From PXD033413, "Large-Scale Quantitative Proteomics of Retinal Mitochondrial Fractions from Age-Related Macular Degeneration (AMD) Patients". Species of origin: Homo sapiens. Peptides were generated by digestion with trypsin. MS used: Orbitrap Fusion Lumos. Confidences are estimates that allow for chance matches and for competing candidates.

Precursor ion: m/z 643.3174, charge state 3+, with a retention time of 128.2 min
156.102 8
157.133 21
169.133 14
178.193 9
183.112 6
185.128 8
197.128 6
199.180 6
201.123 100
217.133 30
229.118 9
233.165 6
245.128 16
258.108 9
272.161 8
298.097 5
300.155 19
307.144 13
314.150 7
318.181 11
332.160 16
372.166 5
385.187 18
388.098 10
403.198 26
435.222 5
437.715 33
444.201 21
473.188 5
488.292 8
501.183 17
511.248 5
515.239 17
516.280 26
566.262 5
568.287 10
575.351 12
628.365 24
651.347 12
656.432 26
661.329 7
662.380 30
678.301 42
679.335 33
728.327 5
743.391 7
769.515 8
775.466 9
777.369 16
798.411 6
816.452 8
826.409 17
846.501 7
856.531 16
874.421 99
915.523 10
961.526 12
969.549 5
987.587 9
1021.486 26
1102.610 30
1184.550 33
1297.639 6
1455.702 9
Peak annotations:
307.144 → y2 +C(cam)K
444.201 → y3 +H
515.239 → y4 +A
678.301 → y5 +Y
777.369 → y6 +V
874.421 → y7 +P
437.715 → y7²⁺
1021.486 → y8 +F
511.248 → y8²⁺
1184.550 → y9 +Y
1297.639 → y10 +I
1455.702 → y12 +SA
229.118 → b2 +DI
201.123 → a2
169.133 → int(PV-CO)
197.128 → int(PV)
217.133 → int(PF-CO)
245.128 → int(PF)
272.161 → int(SAI)
298.097 → int(HC(cam))
314.150 → int(PFS-H2O)
332.160 → int(PFS)
372.166 → int(YAH)
403.198 → int(PFSA)
435.222 → int(SAIY)
516.280 → int(PFSAI)
568.287 → int(PVYAH)
Ranked matches:
  DIPFSAIYFPVYAHC(cam)K - 0.99
Molecular formula: C93H130N20O23S; Theoretical neutral mass: 1926.9338 Da; Error: -1.8 ppm; Explained intensity: 57%; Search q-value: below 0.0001; Source protein: Electrogenic aspartate/glutamate antiporter SLC25A12, mitochondrial (SLC25A12, O75746); Position in protein: 491-506; Protein's organism: Homo sapiens; Observed mass: 1926.930 Da; Order not fixed by the main ion series: D1-I2, P3-F4, S5-A6, C15-K16
Probably co-isolated: ALDMSLPSLVLK, charge 2, m/z 643.87; its peaks: b2 185.128, b3 300.155, y6 656.432, y7 769.515, y9 987.587, y10 1102.610